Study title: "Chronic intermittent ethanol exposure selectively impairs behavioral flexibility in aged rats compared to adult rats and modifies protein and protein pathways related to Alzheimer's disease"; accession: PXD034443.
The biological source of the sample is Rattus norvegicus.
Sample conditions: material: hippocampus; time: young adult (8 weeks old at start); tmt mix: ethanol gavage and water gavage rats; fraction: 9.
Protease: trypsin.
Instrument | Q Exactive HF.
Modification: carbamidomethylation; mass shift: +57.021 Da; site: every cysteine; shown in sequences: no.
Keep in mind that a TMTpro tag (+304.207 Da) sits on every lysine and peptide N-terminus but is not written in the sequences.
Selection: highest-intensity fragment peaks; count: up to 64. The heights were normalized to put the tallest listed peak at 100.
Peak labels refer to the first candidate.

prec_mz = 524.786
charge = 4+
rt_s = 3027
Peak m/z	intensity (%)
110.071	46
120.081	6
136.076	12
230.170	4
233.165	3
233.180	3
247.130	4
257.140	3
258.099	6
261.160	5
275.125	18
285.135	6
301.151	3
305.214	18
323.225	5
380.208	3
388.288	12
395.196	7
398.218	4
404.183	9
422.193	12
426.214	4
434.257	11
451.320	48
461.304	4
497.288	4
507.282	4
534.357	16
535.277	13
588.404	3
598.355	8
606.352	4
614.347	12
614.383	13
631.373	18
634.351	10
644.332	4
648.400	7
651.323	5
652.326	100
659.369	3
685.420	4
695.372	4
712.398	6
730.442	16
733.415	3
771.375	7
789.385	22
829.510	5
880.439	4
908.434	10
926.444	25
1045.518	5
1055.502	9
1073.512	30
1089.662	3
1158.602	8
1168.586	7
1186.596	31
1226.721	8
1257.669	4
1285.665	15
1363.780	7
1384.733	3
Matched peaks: y1 at 451.320, y2 at 598.355, y3 at 712.398, b1 at 434.257, b2 at 652.326, b3 at 789.385, b3 2+ at 395.196, b4 at 926.444, b5 at 1073.512, b6 at 1186.596, b7 at 1285.665, b8 at 1384.733, y2-CH4SO at 534.357, y3-CH4SO at 648.400, y3-NH3 at 695.372, b3-H2O at 771.375, b4-H2O at 908.434, b5-H2O at 1055.502, b6-H2O at 1168.586, a5 at 1045.518, a6 at 1158.602, a7 at 1257.669, int FL-CO at 233.165, int HH-CO at 247.130, int HF-CO at 257.140, int FL at 261.160, int HH at 275.125, int HF at 285.135, int HFL at 398.218, int HHF at 422.193, int HFLV at 497.288, int HHFL at 535.277, imm(H) at 110.071, imm(F) at 120.081, intact tag at 305.214
Matches:
  EW(diox)HHFLVVNM(ox)K: strong, 90%
Modified residues: dioxidation on W2 and oxidation on M10; Formula: C84[13C]14H148N20[15N]4O24S; Calculated monoisotopic mass: 2095.1170 Da; Explained intensity: 73%; Residues whose order the peaks leave open: none